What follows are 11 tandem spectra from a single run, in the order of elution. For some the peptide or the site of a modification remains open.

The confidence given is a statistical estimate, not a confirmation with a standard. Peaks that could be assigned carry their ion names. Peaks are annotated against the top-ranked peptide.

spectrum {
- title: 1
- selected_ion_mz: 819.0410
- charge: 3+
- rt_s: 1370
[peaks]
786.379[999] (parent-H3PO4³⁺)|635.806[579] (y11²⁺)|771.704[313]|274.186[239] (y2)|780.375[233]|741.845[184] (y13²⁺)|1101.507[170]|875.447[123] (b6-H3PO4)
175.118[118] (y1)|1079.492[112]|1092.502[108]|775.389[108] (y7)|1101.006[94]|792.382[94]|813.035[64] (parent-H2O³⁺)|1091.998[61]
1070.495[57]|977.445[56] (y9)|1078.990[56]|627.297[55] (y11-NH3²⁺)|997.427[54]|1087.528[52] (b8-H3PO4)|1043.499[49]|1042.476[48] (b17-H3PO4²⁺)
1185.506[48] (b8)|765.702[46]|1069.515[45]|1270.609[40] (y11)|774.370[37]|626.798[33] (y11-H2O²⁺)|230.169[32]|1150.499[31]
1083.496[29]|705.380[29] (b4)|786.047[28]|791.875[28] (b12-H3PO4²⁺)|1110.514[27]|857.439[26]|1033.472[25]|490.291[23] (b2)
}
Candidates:
1. [TMTpro]-GQSQTS[Phospho]PDHRSDTSSPEVR: 0.90
2. [TMTpro]-GQSQT[Phospho]SPDHRSDTSSPEVR: 0.05
Same sequence; the site is what is uncertain.
Modifications: a TMTpro tag on the N-terminus and phosphorylation on S6 | Share of listed intensity explained: 62%

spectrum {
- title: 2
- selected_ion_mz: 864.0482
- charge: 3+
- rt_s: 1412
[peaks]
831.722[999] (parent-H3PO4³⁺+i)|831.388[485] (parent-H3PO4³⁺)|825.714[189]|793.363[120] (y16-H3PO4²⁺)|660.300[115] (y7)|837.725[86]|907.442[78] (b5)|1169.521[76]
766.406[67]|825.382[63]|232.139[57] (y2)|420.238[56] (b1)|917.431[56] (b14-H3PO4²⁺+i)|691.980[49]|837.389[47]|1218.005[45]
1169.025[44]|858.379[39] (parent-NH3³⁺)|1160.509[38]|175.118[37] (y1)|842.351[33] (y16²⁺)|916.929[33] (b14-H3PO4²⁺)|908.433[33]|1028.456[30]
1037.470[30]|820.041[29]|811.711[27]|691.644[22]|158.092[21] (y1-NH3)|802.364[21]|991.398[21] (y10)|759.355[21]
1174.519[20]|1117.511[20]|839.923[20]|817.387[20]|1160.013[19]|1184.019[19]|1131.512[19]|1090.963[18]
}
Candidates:
1. [TMTpro]-DERSDS[Phospho]RAQAVSEDAGGNEGR: 0.75
2. [TMTpro]-DERSDSRAQAVS[Phospho]EDAGGNEGR: 0.15
Same sequence; the site is what is uncertain.

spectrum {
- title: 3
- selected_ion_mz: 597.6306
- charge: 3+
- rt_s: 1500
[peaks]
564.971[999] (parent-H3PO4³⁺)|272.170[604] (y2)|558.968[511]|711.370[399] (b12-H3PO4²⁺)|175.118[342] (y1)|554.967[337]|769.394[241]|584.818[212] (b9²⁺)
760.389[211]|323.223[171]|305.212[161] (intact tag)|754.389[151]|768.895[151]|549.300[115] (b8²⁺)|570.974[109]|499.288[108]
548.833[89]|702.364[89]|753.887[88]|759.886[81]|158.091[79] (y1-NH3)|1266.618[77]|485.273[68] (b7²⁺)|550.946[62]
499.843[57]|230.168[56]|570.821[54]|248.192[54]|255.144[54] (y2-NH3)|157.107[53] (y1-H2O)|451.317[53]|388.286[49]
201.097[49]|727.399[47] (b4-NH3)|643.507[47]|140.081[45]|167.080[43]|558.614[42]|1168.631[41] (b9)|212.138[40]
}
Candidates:
1. [TMTpro]-RPEGPGAQAPSS[Phospho]PR: 0.85
Modifications: a TMTpro tag on the N-terminus and phosphorylation on S12 | Share of listed intensity explained: 51%

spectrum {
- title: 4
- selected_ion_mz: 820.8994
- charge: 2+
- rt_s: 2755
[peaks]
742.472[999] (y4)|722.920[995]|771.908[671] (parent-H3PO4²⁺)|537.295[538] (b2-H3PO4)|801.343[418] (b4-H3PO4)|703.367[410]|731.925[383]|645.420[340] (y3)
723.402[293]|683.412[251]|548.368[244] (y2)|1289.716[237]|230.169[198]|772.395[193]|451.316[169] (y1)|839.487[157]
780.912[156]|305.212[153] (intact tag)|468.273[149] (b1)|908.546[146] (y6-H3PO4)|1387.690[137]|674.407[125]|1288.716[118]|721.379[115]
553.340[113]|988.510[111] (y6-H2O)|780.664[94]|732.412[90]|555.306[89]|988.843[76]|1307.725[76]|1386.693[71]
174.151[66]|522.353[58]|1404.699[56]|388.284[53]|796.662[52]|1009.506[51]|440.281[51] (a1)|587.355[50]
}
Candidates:
1. [TMTpro]-YS[Phospho]PS[Phospho]PPPK[TMTpro]: 0.99
Modifications: a TMTpro tag on the N-terminus, phosphorylation on S2, phosphorylation on S4 and a TMTpro tag on K8 | Share of listed intensity explained: 46%

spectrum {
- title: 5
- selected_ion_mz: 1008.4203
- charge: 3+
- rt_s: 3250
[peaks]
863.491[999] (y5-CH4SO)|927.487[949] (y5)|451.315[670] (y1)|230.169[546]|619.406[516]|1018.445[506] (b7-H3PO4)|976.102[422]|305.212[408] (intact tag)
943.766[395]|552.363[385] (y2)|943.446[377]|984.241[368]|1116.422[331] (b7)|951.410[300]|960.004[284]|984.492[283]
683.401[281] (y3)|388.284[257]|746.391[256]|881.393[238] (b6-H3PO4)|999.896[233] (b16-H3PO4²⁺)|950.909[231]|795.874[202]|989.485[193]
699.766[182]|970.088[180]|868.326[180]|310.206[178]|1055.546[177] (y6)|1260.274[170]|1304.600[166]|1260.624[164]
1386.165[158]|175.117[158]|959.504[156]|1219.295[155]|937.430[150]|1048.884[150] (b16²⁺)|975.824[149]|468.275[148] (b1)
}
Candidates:
1. [TMTpro]-YGGDS[Phospho]DHPS[Phospho]DGETSVQPM[Oxidation]MTK[TMTpro]: 0.40
2. [TMTpro]-YGGDS[Phospho]DHPSDGETS[Phospho]VQPM[Oxidation]MTK[TMTpro]: 0.35
3. [TMTpro]-YGGDS[Phospho]DHPSDGET[Phospho]SVQPM[Oxidation]MTK[TMTpro]: 0.15
Same sequence; the site is what is uncertain.

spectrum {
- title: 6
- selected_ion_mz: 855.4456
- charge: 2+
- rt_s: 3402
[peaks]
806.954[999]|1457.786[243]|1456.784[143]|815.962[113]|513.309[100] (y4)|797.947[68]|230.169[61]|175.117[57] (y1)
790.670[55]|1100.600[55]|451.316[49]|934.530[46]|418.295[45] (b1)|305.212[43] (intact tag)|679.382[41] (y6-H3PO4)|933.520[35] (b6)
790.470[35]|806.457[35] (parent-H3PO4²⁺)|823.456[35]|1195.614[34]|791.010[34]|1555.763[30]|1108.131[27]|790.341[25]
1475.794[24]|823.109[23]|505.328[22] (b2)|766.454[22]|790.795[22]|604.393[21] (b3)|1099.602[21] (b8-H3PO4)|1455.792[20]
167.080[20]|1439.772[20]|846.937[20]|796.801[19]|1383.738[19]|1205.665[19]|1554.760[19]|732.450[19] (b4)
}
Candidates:
1. [TMTpro]-LSVQSNPS[Phospho]PQLR: 0.99
Modifications: a TMTpro tag on the N-terminus and phosphorylation on S8 | Share of listed intensity explained: 16%

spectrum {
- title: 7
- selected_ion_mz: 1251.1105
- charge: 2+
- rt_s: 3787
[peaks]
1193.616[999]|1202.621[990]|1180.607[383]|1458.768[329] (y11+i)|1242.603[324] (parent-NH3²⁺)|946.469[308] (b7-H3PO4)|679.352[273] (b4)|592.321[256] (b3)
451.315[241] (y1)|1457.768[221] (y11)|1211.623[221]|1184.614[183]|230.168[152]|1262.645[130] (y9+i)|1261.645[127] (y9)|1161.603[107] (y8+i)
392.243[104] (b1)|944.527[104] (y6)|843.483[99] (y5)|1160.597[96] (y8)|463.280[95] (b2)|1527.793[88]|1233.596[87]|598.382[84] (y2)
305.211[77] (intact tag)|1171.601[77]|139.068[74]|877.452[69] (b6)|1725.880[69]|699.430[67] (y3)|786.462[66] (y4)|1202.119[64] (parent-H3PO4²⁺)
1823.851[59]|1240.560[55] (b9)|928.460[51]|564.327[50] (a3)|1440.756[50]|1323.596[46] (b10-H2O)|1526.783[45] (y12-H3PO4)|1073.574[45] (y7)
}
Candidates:
1. [TMTpro]-SAESPTS[Phospho]PVTSETGSTFK[TMTpro]: 0.99
Modifications: a TMTpro tag on the N-terminus, phosphorylation on S7 and a TMTpro tag on K18 | Share of listed intensity explained: 50%

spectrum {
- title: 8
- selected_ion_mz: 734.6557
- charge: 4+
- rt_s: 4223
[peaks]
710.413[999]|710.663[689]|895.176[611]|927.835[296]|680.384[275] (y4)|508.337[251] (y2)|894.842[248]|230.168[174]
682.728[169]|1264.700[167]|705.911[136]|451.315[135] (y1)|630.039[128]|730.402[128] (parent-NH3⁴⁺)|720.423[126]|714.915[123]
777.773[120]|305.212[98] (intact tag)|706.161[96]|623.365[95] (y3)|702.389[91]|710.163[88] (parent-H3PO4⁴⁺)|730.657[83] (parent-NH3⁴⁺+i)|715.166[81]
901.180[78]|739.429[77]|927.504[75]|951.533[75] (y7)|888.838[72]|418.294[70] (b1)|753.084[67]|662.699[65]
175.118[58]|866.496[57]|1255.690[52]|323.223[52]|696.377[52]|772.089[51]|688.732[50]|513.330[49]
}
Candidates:
1. [TMTpro]-IK[TMTpro]EK[TMTpro]GSFS[Phospho]DTGLGDGK[TMTpro]: 0.45
2. [TMTpro]-IK[TMTpro]EK[TMTpro]GS[Phospho]FSDTGLGDGK[TMTpro]: 0.45
Same sequence; the site is what is uncertain.

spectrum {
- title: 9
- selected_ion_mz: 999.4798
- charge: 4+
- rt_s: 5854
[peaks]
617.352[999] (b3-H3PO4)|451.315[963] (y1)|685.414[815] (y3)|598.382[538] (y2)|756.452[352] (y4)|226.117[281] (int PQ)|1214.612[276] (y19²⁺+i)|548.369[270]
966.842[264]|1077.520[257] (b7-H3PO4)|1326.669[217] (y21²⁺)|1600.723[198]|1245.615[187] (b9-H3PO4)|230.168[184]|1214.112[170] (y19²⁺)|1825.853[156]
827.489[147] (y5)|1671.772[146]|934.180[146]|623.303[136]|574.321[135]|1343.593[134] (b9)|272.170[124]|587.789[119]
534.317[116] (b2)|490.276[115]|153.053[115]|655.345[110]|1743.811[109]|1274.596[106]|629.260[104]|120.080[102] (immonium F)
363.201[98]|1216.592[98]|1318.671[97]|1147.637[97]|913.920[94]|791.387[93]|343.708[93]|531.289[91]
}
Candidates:
1. [TMTpro]-TQT[Phospho]PPVS[Phospho]PAPQPTEERLPSSPVYEDAASFK[TMTpro]: 0.90
Modifications: a TMTpro tag on the N-terminus, phosphorylation on T3, phosphorylation on S7 and a TMTpro tag on K30 | Share of listed intensity explained: 63%

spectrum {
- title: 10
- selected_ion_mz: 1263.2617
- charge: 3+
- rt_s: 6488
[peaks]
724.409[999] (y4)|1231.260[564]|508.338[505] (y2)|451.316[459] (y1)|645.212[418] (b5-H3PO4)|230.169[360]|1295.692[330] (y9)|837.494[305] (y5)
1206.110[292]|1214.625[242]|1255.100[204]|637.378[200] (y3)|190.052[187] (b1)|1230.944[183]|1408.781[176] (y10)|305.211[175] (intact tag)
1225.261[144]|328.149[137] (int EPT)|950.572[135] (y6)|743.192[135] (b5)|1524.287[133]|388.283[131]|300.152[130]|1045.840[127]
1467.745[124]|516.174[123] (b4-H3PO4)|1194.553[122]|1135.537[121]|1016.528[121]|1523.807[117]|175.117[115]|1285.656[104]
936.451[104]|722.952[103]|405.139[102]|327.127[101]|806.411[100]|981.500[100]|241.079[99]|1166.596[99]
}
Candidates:
1. [Acetyl]-M[Oxidation]ES[Phospho]QEPTESSQNGK[TMTpro]QYIISEELISEGK[TMTpro]: 0.90
Modifications: acetylation on the N-terminus, oxidation on M1, phosphorylation on S3, a TMTpro tag on K14 and a TMTpro tag on K27 | Share of listed intensity explained: 51%

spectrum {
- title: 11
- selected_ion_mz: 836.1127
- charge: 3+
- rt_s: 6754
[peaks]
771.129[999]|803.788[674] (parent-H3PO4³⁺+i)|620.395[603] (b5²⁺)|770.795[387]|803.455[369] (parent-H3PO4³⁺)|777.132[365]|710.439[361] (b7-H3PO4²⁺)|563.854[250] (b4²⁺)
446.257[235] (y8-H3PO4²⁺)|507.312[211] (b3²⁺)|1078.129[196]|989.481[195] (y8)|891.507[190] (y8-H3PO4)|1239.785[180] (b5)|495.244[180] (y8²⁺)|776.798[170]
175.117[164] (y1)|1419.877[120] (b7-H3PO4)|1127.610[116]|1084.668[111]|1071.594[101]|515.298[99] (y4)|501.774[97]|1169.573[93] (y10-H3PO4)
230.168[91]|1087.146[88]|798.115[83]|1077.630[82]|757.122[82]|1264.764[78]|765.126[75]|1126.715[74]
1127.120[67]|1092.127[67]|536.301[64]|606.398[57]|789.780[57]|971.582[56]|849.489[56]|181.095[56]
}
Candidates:
1. [TMTpro]-K[TMTpro]FELLPT[Phospho]PPLS[Phospho]PSRR: 0.70
2. [TMTpro]-K[TMTpro]FELLPT[Phospho]PPLSPS[Phospho]RR: 0.15
Same sequence; the site is what is uncertain.

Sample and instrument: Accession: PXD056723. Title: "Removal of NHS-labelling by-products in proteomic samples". The study covers Homo sapiens and Bos taurus. Sample conditions: strain: Expi293; material: cell line tryptic peptides; treatment: pooled quench conditions; extract: phosphopeptide enriched (Zr IMAC); pooled channels: Tris, hydroxylamine, methylamine quench. Proteolysis was carried out with trypsin. Mass spectrometer Orbitrap Ascend, fragmentation HCD.